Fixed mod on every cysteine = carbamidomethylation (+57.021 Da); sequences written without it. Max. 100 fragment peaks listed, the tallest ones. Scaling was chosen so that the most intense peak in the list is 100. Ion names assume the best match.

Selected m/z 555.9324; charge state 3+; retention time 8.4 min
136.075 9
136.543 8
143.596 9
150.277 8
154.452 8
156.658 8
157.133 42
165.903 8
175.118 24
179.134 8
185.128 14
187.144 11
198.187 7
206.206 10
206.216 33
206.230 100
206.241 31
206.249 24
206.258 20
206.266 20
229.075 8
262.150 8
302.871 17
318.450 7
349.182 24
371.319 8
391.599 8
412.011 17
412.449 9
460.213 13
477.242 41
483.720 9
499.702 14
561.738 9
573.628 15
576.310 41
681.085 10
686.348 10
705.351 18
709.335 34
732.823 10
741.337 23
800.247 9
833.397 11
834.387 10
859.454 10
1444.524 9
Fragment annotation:
ion	m/z
a2	157.13
y1	175.12
b2	185.13
y2	262.15
y3	349.18
y4-NH3	460.21
y4	477.24
y5	576.31
b6	686.35
y6	705.35
y12-CH4SO^2	709.34
y12-NH3^2	732.82
y12^2	741.34
prec^2	833.40
Suggested sequence: ALSRQ[+0.9840]EM[+15.9949]QEVQSSR, probability 0.90; else ALSRQEM[+15.9949]Q[+0.9840]EVQSSR, probability 0.05
These differ only in where the modification sits.
Modifications: deamidation on Q5 and oxidation on M7
Formula: C65H112N22O27S
Monoisotopic mass: 1664.7788 Da
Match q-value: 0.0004
Protein's organism: Mus musculus
Residues the ladder does not order: A1-L2, S3-E6, M7-Q8

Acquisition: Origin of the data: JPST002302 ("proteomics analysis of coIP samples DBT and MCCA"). The sample analysed here came from Mus musculus. Recorded for this sample: treatment: IgG control pull-down. The digesting enzyme was trypsin. The measurements used Q Exactive as the mass spectrometer and HCD for fragmentation.